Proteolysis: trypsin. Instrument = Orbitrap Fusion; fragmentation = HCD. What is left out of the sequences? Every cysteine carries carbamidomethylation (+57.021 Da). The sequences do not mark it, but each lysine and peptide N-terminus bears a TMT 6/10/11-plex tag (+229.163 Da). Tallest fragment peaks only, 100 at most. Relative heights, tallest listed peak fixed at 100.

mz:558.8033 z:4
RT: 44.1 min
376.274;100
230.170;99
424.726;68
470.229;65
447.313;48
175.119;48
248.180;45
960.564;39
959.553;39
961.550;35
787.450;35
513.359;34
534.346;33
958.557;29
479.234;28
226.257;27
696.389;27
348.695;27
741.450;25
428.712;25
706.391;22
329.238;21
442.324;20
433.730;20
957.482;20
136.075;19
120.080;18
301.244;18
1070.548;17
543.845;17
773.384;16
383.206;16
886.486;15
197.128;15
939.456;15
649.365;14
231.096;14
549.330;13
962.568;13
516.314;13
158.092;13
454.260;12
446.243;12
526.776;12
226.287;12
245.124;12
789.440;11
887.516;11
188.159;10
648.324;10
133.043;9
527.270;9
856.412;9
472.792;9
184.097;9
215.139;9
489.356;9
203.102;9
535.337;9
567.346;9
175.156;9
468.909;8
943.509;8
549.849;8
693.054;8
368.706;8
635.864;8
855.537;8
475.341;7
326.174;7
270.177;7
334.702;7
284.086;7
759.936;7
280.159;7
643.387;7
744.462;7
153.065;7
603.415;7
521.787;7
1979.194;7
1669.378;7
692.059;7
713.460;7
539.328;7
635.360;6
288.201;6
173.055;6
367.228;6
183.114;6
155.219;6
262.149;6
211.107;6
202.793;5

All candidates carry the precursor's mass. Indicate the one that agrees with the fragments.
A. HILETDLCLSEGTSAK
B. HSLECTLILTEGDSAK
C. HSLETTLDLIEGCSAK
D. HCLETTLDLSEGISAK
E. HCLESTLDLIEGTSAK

Best fit: B

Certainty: confident, 99%
Peak labels: y1 = 376.274; y2 = 447.313; y3 = 534.346; y4 = 649.365; y5 = 706.391; b1 = 367.228; b2 = 454.260; b3 = 567.346; b4 = 696.389; b4 2+ = 348.695; b5 = 856.412; b5 2+ = 428.712; b6 2+ = 479.234; b7 = 1070.548; b3-H2O = 549.330; b6-H2O = 939.456; b6-H2O 2+ = 470.229; b7-H2O 2+ = 526.776; immonium C(cam) = 133.043; cleaved tag = 230.170